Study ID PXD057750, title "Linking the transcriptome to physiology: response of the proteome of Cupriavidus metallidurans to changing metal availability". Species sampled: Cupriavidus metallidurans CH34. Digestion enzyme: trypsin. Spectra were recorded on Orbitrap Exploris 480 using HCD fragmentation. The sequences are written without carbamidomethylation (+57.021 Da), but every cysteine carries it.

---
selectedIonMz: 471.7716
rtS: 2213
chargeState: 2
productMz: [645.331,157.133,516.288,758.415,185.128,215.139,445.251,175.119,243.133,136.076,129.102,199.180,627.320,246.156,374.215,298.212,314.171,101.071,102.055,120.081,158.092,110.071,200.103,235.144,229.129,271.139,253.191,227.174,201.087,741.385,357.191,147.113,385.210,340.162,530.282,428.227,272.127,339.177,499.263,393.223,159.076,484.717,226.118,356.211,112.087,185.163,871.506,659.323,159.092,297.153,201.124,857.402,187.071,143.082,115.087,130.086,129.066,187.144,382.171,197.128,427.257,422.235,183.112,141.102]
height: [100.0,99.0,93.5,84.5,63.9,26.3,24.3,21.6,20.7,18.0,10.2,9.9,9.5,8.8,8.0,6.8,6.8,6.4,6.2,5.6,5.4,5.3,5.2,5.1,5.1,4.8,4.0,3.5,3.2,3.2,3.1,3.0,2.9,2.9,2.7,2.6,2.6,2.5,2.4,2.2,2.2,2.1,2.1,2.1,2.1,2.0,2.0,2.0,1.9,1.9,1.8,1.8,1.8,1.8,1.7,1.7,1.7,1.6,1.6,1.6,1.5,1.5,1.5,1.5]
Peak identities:
* 101.071 = Q immonium
* 102.055 = E immonium
* 112.087 = R-NH3 immonium
* 115.087 = int. AA-CO
* 143.082 = int. AA
* 157.133 = a(2)
* 158.092 = y(1)-NH3
* 175.119 = y(1)
* 185.128 = b(2)
* 199.180 = int. LL-CO
* 200.103 = int. AQ
* 201.087 = int. EA
* 215.139 = int. LE-CO
* 227.174 = int. LL
* 229.129 = y(2)-NH3
* 243.133 = int. LE
* 246.156 = y(2)
* 271.139 = int. AAQ
* 298.212 = b(3)
* 314.171 = int. LEA
* 357.191 = y(3)-NH3
* 374.215 = y(3)
* 385.210 = int. LEAA
* 427.257 = b(4)
* 428.227 = y(4)-NH3
* 445.251 = y(4)
* 499.263 = y(5)-NH3
* 516.288 = y(5)
* 627.320 = y(6)-H2O
* 645.331 = y(6)
* 741.385 = y(7)-NH3
* 758.415 = y(7)
* 871.506 = y(8)
Leading candidate: ALLEAAQAR (99%)
Calculated monoisotopic mass: 941.5294 Da
Error: -0.8 ppm
Share of listed intensity explained: 87%
Backbone bonds with an ion: 8 of 8
Measured neutral mass: 941.529 Da
Order not fixed by the main ion series: none